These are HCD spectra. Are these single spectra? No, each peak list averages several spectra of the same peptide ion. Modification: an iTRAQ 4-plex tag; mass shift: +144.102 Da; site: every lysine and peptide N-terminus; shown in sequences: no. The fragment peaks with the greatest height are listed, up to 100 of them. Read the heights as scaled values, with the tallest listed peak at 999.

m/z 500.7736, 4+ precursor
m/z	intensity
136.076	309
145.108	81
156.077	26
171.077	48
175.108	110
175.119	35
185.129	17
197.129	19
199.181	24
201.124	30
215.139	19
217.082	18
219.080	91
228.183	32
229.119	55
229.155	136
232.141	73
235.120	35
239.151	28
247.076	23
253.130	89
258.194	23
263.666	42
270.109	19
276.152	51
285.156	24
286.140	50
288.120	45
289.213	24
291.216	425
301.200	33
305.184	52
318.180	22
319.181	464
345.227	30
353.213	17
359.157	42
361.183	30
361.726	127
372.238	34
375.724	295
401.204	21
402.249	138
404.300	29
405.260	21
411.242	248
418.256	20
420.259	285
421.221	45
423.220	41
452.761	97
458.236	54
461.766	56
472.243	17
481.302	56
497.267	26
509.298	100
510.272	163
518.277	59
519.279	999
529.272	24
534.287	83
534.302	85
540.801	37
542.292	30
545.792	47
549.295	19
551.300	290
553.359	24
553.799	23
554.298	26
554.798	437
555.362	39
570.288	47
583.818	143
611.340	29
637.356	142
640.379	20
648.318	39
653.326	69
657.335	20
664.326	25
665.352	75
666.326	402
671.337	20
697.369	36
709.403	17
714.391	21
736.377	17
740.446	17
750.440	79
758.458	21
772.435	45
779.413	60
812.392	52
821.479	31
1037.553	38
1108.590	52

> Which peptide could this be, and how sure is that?
GLGHQIATDALIDMEK
Match probability: 99%

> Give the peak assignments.
145.11 -> tag ion; 185.13 -> internal-IA; 201.12 -> internal-ID-CO; 217.08 -> internal-TD; 219.08 -> internal-DM-CO; 229.12 -> internal-ID; 247.08 -> internal-DM; 270.11 -> internal-ATD-H2O; 276.15 -> y3²⁺; 288.12 -> internal-ATD; 291.22 -> y1; 319.18 -> b5²⁺; 359.16 -> internal-ATDA; 372.24 -> b3; 375.72 -> b6²⁺; 401.20 -> internal-IATD; 402.25 -> y2-H2O; 411.24 -> b7²⁺; 420.26 -> y2; 452.76 -> b8-H2O²⁺; 461.77 -> b8²⁺; 481.30 -> a4; 509.30 -> b4; 510.27 -> b9-H2O²⁺; 519.28 -> b9²⁺; 545.79 -> b10-H2O²⁺; 551.30 -> y3; 554.80 -> b10²⁺; 611.34 -> b11²⁺; 637.36 -> b5; 648.32 -> y4-H2O; 666.33 -> y4; 750.44 -> b6; 779.41 -> y5; 821.48 -> b7; 1037.55 -> b9; 1108.59 -> b10